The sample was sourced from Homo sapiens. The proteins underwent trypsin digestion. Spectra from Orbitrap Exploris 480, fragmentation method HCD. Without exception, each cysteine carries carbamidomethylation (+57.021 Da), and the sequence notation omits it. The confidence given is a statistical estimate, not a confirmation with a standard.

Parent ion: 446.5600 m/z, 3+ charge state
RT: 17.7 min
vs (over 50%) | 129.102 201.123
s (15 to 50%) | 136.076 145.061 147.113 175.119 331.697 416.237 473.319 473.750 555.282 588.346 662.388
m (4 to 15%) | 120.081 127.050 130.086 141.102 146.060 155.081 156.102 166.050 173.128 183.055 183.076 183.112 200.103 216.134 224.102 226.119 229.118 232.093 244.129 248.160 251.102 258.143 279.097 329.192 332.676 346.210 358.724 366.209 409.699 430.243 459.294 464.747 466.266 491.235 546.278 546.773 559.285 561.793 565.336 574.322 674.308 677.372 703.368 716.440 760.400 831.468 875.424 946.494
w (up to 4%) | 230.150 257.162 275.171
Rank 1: DLYDDKDGLRK (prob. 0.99)
Mods: none | Chemical formula: C57H92N16O21 | Monoisotopic mass: 1336.6623 Da | Precursor mass error: -3.1 ppm | From protein: Splicing factor 3A subunit 3 (SF3A3, Q12874) | Position in protein: 59-69 | Precursor neutral mass: 1336.658 Da | Order not fixed by the main ion series: D1-L2, G8-R10
Peak assignments:
mz,ion
147.113,y1
473.319,y4
588.346,y5
716.440,y6
358.724,y6++
831.468,y7
416.237,y7++
946.494,y8
473.750,y8++
555.282,y9++
229.118,b2
129.102,y1-H2O
130.086,y1-NH3
464.747,y8-H2O++
546.278,y9-H2O++
546.773,y9-NH3++
201.123,a2
216.134,internal-DK-CO
244.129,internal-DK
251.102,internal-YD-CO
279.097,internal-YD
136.076,Y immonium